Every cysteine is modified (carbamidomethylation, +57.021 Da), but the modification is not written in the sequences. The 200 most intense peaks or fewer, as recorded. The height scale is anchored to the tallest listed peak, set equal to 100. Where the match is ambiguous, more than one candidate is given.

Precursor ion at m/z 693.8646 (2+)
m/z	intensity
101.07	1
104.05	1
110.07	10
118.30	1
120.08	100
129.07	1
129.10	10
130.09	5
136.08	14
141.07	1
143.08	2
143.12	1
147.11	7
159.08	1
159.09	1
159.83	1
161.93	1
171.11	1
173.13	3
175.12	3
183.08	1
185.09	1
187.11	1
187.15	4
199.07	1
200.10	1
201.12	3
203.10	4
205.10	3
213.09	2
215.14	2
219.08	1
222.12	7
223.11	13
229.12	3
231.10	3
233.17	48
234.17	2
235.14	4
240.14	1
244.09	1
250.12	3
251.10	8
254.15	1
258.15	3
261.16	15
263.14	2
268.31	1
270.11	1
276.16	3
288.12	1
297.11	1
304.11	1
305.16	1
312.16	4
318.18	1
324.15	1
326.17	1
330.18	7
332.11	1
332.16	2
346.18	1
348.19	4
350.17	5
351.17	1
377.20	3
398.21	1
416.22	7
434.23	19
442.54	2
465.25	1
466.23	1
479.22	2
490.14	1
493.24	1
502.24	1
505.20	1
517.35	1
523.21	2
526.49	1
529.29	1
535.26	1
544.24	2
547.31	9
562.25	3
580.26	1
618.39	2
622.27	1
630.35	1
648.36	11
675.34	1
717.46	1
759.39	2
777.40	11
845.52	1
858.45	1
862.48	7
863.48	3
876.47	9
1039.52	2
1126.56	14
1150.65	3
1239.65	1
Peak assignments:
147.11 y1 +K
276.16 y2 +E
377.20 y3 +T
434.23 y4 +G
547.31 y5 +I
648.36 y6 +T
777.40 y7 +E
876.47 y8 +V
1126.56 y10 +SY
1239.65 y11 +L
261.16 b2 +FL
348.19 b3 +S
129.10 y1-H2O
130.09 y1-NH3
258.15 y2-H2O
416.22 y4-H2O
529.29 y5-H2O
630.35 y6-H2O
759.39 y7-H2O
858.45 y8-H2O
330.18 b3-H2O
233.17 a2
141.07 internal GT-H2O
143.12 internal IG-CO
159.08 internal GT
171.11 internal IG
173.13 internal LS-CO
187.15 internal TI-CO
201.12 internal LS
203.10 internal ET-CO
213.09 internal ET-H2O
215.14 internal TI
223.11 internal SY-CO
229.12 internal VE
231.10 internal ET
235.14 internal YV-CO
251.10 internal SY
263.14 internal YV
270.11 internal GTE-H2O
288.12 internal GTE
332.16 internal SYV-H2O
350.17 internal SYV
479.22 internal SYVE
120.08 immonium F
136.08 immonium Y
234.17 a2 iso1
Suggested sequence: FLSYVETIGTEK (confidence 0.99)
Mods: none | Chemical formula: C64H99N13O21 | Monoisotopic mass: 1385.7078 Da | Error: +4.9 ppm | Backbone bonds with an ion: 11 of 11 | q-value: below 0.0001 | Source protein: Universal stress family protein (FUT82_10575, A0A0B7GYU9) | Order not shown by the fragments: none

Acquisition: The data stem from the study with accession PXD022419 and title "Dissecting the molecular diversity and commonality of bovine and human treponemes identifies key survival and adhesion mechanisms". Experimental condition: material: cell pellet. Digest: trypsin. Measured on Q Exactive.